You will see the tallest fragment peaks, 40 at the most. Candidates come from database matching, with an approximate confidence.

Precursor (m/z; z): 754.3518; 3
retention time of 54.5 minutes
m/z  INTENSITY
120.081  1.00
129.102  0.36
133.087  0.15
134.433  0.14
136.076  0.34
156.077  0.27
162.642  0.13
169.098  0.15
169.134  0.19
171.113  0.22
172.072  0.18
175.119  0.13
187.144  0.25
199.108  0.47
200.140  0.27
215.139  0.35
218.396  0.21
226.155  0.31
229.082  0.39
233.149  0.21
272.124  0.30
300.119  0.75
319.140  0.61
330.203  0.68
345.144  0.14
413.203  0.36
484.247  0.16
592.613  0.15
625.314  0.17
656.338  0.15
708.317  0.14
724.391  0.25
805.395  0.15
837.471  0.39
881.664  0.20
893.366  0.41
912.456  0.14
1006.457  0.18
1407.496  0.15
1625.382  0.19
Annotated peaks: 175.119 [y1], 229.082 [b2], 272.124 [a3], 300.119 [b3], 413.203 [b4], 1006.457 [y9]
Potential peptides:
#1 (ac)-ADALANQLNNTSLGEANSEMR	90%
Mass error: -2.4 ppm; Share of listed intensity explained: 19%; Bond coverage: 5 of 20; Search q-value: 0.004; Observed mass: 2260.034 Da; Order not fixed by the main ion series: A1-D2, A5-S12, L13-M20

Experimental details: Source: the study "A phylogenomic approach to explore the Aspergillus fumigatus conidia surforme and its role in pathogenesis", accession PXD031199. Experimental condition: material: conidial surface peptides (trypsin shaving); medium: potato dextrose agar. Proteins were digested with trypsin. The spectra were recorded on Q Exactive HF.